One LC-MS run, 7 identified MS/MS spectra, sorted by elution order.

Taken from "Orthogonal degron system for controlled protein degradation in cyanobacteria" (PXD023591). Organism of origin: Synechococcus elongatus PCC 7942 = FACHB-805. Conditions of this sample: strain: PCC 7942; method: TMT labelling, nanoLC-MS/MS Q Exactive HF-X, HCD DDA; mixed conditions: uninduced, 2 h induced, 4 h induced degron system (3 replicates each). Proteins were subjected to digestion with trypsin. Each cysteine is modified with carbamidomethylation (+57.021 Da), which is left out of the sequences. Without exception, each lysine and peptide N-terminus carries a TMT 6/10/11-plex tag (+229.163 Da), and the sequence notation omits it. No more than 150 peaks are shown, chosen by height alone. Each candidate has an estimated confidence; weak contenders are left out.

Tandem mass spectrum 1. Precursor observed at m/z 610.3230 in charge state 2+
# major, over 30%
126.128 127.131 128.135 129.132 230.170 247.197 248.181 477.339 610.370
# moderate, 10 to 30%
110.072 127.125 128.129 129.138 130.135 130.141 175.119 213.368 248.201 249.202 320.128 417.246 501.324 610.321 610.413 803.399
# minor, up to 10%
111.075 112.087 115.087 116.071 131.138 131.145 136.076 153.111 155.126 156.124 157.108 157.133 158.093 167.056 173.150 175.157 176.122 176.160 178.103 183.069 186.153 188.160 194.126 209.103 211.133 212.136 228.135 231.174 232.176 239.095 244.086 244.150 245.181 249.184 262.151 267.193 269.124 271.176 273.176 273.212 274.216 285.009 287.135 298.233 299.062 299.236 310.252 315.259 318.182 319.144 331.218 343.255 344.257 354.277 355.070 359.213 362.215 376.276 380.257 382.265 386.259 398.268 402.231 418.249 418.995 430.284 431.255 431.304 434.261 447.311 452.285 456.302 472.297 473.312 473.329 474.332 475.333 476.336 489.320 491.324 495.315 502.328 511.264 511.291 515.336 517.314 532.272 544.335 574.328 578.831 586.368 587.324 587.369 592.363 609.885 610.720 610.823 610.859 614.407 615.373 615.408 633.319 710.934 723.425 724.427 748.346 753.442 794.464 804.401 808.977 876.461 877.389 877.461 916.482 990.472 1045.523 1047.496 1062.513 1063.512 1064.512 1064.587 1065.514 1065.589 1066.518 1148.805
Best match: IEDTDLER (confidence 99%)
Intensity explained: 51%
Taxon: Synechococcus elongatus
Labelled peaks:
126.128: reporter
127.131: reporter
128.135: reporter
230.170: tag ion
129.132: reporter
127.125: reporter
129.138: reporter
610.321: parent^2
130.141: reporter
175.119: y1
128.129: reporter
803.399: b5
130.135: reporter
417.246: y3
231.174: tag ion iso1
633.319: y5
587.324: b3
343.255: b1
112.087: immonium R-NH3
315.259: a1
158.093: y1-NH3
748.346: y6
916.482: b6
804.401: b5 iso1
877.389: y7
157.108: y1-H2O
176.122: y1 iso1
418.249: y3 iso1
472.297: b2
131.145: reporter
287.135: y2-NH3
131.138: reporter
532.272: y4
232.176: tag ion iso2
344.257: b1 iso1
1045.523: b7

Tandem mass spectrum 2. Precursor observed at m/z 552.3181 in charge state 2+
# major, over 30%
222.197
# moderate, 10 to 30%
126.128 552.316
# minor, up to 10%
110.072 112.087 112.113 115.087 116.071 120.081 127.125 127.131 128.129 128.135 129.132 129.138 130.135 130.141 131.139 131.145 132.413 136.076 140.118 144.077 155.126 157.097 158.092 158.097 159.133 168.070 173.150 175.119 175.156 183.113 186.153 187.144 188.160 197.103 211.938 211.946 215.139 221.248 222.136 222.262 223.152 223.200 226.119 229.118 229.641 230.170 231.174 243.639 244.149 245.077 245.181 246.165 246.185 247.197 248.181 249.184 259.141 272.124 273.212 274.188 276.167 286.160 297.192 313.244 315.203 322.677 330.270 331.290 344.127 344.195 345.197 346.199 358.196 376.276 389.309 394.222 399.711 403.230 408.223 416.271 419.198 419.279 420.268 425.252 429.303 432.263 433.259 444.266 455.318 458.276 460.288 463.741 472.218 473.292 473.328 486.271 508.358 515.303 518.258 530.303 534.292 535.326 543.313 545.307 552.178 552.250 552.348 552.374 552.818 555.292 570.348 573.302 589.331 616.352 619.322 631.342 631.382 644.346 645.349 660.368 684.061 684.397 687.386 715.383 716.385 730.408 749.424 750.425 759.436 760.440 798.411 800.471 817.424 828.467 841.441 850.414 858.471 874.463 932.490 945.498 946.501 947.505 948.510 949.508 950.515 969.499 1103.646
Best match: DVAEALTR (confidence 90%)
Intensity explained: 40%
Taxon: Synechococcus elongatus
Labelled peaks:
126.128: reporter
552.316: parent^2
130.135: reporter
128.135: reporter
129.132: reporter
230.170: tag ion
127.131: reporter
127.125: reporter
128.129: reporter
130.141: reporter
175.119: y1
129.138: reporter
715.383: b5
644.346: b4
759.436: y7
552.818: parent^2 iso1
345.197: b1
460.288: y4
515.303: b3
828.467: b6
158.092: y1-NH3
259.141: y2-NH3
444.266: b2
589.331: y5
231.174: tag ion iso1
660.368: y6
131.145: reporter
687.386: a5
112.087: immonium R-NH3
222.136: y4-NH3^2
416.271: a2
616.352: a4
543.313: parent-H2O^2
760.440: y7 iso1
276.167: y2
800.471: a6
131.139: reporter
645.349: b4 iso1
286.160: y5-H2O^2
716.385: b5 iso1
346.199: b1 iso1

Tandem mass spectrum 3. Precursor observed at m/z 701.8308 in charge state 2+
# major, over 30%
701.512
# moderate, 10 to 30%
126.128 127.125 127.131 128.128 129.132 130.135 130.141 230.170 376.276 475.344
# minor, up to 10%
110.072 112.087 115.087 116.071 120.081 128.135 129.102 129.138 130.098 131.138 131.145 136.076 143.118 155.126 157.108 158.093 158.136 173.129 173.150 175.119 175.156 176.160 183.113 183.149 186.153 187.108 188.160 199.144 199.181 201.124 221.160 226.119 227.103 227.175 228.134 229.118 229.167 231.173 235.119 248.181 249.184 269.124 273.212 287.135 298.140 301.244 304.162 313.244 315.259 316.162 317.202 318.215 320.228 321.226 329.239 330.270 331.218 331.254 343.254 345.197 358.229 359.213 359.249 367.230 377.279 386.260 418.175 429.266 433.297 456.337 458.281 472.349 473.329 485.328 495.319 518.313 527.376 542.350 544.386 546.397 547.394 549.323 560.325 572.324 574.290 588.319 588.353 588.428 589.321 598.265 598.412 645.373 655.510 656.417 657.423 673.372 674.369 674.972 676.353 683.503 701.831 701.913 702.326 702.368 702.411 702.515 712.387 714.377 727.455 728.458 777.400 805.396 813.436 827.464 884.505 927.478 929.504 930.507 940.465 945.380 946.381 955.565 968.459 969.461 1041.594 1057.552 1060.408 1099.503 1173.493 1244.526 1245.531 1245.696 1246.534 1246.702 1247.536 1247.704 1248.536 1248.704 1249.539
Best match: LDMSEYMER (confidence 90%)
Intensity explained: 44%
Labelled peaks:
127.131: reporter
230.170: tag ion
127.125: reporter
130.141: reporter
126.128: reporter
129.132: reporter
128.128: reporter
130.135: reporter
129.138: reporter
128.135: reporter
175.119: y1
701.831: parent^2
136.076: immonium Y
805.396: b5
458.281: b2
945.380: y7
968.459: b6
158.093: y1-NH3
343.254: b1
315.259: a1
112.087: immonium R-NH3
598.265: y4
1060.408: y8
231.173: tag ion iso1
676.353: b4
777.400: a5
940.465: a6
157.108: y1-H2O
1099.503: b7
287.135: y2-NH3
946.381: y7 iso1
131.138: reporter
969.461: b6 iso1
304.162: y2
418.175: y3-NH3
131.145: reporter
Probably co-isolated: TFAYTNHTLLPEALER [z=3] - b3 549.323, b4 712.387, y6 714.377, b5 813.436, y7 827.464, b6 927.478, y9 1041.594

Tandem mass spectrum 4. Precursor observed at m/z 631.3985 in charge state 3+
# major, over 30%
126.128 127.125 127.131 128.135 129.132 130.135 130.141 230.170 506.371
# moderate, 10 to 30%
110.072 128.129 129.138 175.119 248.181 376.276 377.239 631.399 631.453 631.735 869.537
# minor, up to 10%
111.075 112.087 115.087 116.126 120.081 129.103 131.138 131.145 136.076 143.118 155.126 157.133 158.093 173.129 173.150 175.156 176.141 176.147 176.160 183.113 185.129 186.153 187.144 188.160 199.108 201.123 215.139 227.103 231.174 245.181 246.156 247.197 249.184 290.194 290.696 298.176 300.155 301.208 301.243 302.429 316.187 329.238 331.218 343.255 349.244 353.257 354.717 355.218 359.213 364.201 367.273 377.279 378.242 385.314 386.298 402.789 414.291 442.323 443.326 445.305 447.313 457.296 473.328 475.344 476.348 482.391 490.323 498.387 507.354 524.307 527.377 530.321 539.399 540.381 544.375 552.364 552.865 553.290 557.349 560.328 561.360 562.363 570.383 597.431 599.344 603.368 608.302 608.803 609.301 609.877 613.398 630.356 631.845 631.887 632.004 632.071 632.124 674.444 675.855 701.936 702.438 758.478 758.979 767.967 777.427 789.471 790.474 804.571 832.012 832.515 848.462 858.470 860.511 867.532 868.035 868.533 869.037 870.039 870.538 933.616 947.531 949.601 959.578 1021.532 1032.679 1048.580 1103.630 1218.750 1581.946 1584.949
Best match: FLAIDAVEKAK (confidence 99%)
Intensity explained: 56%
Taxon: Synechococcus elongatus
Labelled peaks:
128.135: reporter
126.128: reporter
127.131: reporter
230.170: tag ion
130.141: reporter
130.135: reporter
129.132: reporter
127.125: reporter
128.129: reporter
631.399: parent^3
631.735: parent^3 iso1
129.138: reporter
376.276: y1
377.239: b1
120.081: immonium F
789.471: b5
561.360: b3
552.364: y6^2
490.323: b2
349.244: a1
231.174: tag ion iso1
447.313: y2
377.279: y1 iso1
933.616: y4
402.789: y3^2
758.478: y10^2
860.511: b6
701.936: y9^2
674.444: b4
790.474: b5 iso1
131.145: reporter
552.865: y6^2 iso1
562.363: b3 iso1
378.242: b1 iso1
758.979: y10^2 iso1
131.138: reporter
804.571: y3
1218.750: y7
609.877: y7^2
959.578: b7
702.438: y9^2 iso1
832.515: a6
1032.679: y5

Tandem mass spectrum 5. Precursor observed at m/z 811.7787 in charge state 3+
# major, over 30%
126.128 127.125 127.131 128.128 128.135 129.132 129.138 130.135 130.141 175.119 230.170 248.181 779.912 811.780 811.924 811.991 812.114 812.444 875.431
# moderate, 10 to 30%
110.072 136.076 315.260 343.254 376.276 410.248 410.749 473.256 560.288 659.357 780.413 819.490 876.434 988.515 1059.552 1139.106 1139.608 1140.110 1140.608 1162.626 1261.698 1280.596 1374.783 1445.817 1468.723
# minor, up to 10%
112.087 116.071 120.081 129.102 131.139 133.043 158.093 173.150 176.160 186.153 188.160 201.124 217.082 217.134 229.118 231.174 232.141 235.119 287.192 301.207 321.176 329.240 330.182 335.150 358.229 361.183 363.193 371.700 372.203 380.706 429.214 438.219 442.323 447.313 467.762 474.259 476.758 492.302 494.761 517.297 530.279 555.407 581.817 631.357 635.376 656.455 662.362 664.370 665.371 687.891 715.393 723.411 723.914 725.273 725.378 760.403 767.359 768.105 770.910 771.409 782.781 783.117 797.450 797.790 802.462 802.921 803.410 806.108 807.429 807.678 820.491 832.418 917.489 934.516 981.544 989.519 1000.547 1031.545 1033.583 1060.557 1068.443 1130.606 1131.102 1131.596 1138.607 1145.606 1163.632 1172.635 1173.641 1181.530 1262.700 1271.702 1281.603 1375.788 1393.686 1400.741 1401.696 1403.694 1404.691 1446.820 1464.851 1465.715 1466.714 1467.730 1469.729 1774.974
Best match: GADSVTDLALVEVDTKGER (confidence 99%)
Intensity explained: 65%
Labelled peaks:
127.131: reporter
812.114: parent^3 iso1
230.170: tag ion
127.125: reporter
130.141: reporter
811.780: parent^3
875.431: b7
130.135: reporter
126.128: reporter
129.132: reporter
128.128: reporter
128.135: reporter
129.138: reporter
175.119: y1
812.444: parent^3 iso2
473.256: b3
410.248: y5^2
1059.552: b9
876.434: b7 iso1
1162.626: y8
1261.698: y9
560.288: b4
659.357: b5
988.515: b8
410.749: y5^2 iso1
819.490: y5
1445.817: y11
1374.783: y10
517.297: y7^2
1262.700: y9 iso1
1172.635: b10
1060.557: b9 iso1
1033.583: y7
934.516: y6
631.357: y9^2
1163.632: y8 iso1
158.093: y1-NH3
989.519: b8 iso1
806.108: parent-NH3^3
1145.606: y8-NH3
287.192: b1
231.174: tag ion iso1
1375.788: y10 iso1
201.124: internal-VT
723.411: y11^2
112.087: immonium R-NH3
358.229: b2
1446.820: y11 iso1
687.891: y10^2
723.914: y11^2 iso1
760.403: b6
820.491: y5 iso1
229.118: internal-DL
361.183: y3
1173.641: b10 iso1
1271.702: b11
1774.974: y14
217.082: internal-TD
131.139: reporter
802.462: y5-NH3
474.259: b3 iso1
917.489: y6-NH3
1400.741: b12
581.817: y8^2
467.762: y6^2
Probably co-isolated: IVITLECTECR [z=2] - y2 335.150, b2 442.323, b3 555.407, b4 656.455, y5 725.273, y8 1068.443, y9 1181.530, y10 1280.596

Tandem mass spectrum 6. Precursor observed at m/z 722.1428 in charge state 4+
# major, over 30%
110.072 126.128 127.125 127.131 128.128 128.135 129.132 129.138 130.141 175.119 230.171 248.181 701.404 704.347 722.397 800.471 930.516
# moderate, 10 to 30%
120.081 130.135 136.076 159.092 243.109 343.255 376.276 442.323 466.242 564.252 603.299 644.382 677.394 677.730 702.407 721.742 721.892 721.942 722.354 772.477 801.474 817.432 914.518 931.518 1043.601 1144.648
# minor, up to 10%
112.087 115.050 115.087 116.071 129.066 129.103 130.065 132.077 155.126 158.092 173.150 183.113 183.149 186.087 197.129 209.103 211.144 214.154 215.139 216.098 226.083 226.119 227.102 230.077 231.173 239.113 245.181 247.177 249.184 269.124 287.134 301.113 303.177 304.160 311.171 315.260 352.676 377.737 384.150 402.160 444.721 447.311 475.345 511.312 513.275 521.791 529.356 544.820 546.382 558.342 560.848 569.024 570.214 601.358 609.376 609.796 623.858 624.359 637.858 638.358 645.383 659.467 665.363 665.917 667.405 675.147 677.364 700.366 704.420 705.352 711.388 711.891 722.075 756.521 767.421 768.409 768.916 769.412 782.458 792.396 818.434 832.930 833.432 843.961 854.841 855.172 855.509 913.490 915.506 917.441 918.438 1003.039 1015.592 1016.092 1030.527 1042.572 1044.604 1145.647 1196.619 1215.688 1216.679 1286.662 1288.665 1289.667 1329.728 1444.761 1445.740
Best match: IVSDGVNQLTNADNATILITHYQR (confidence 99%)
Intensity explained: 61%
Taxon: Synechococcus elongatus
Labelled peaks:
701.404: b5
127.131: reporter
230.171: tag ion
130.141: reporter
126.128: reporter
110.072: immonium H
127.125: reporter
129.132: reporter
129.138: reporter
930.516: y7
128.128: reporter
800.471: b6
704.347: y5
128.135: reporter
175.119: y1
130.135: reporter
644.382: b4
1144.648: y9
817.432: y6
136.076: immonium Y
1043.601: y8
772.477: a6
442.323: b2
603.299: y4
343.255: b1
914.518: b7
702.407: b5 iso1
931.518: y7 iso1
243.109: internal-NQ
801.474: b6 iso1
466.242: y3
158.092: y1-NH3
216.098: internal-TN
1215.688: y10
1042.572: b8
818.434: y6 iso1
315.260: a1
1044.604: y8 iso1
1145.647: y9 iso1
705.352: y5 iso1
186.087: internal-NA
529.356: b3
1444.761: y12
1329.728: y11
197.129: internal-LT-H2O
215.139: internal-LT
303.177: y2
231.173: tag ion iso1
239.113: internal-TH
301.113: internal-NAD
112.087: immonium R-NH3
645.383: b4 iso1
287.134: internal-TNA
913.490: y7-NH3
269.124: internal-TNA-H2O
352.676: y5^2
230.077: internal-DN
402.160: internal-TNAD
665.363: y11^2
782.458: b6-H2O

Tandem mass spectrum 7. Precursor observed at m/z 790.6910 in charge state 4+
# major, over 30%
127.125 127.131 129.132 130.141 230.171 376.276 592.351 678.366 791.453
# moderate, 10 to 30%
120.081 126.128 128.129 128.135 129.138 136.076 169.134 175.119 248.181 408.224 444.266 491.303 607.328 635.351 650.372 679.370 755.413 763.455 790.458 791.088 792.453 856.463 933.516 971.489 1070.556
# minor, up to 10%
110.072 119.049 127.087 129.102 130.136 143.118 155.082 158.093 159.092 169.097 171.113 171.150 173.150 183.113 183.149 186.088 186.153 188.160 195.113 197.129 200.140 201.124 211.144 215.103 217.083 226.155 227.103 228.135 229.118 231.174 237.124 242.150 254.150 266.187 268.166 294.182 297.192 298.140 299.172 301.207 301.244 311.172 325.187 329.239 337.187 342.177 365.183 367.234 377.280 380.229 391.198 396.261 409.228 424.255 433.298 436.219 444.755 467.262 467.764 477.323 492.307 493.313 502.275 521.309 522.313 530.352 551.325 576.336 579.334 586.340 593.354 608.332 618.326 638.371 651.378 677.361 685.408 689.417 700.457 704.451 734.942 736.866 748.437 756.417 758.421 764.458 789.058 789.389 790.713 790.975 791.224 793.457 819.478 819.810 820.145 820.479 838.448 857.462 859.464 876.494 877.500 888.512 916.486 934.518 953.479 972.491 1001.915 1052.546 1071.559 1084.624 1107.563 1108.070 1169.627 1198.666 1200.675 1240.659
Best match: VDYAIPPVNINIQGPVAVVDTYTDK (confidence 99%)
Intensity explained: 65%
Labelled peaks:
678.366: b4
376.276: y1
592.351: y3
230.171: tag ion
127.131: reporter
130.141: reporter
129.132: reporter
127.125: reporter
128.129: reporter
136.076: immonium Y
408.224: internal-PPVN
129.138: reporter
607.328: b3
126.128: reporter
491.303: y2
128.135: reporter
679.370: b4 iso1
444.266: b2
971.489: y6
169.134: internal-PV-CO
755.413: y4
856.463: y5
635.351: internal-PPVNIN
1070.556: y7
650.372: a4
521.309: internal-PPVNI
200.140: internal-NI-CO
593.354: y3 iso1
268.166: internal-PVA
130.136: reporter
197.129: internal-PV
294.182: internal-PPV
228.135: internal-NI
155.082: internal-GP
325.187: internal-GPVA
254.150: internal-GPV
1071.559: y7 iso1
972.491: y6 iso1
329.239: b1
377.280: y1 iso1
953.479: y6-H2O
1052.546: y7-H2O
608.332: b3 iso1
311.172: internal-PVN
424.255: internal-PVNI
1169.627: y8
183.149: internal-IP-CO
242.150: internal-IQ
756.417: y4 iso1
171.113: internal-VA
579.334: a3
916.486: y15-NH3^2
1240.659: y9
143.118: internal-VA-CO
127.087: internal-GP-CO
409.228: internal-PPVN iso1
342.177: internal-NIN
211.144: internal-IP
217.083: internal-DT
1084.624: b8
492.307: y2 iso1
158.093: internal-QG-CO
1198.666: b9
857.462: y5 iso1
859.464: y14-NH3^2
301.244: a1
186.088: internal-QG
367.234: internal-PVAV
195.113: internal-PP
838.448: y5-H2O
651.378: internal-PVNINI
215.103: internal-VD
299.172: internal-IQG
522.313: internal-PPVNI iso1
231.174: tag ion iso1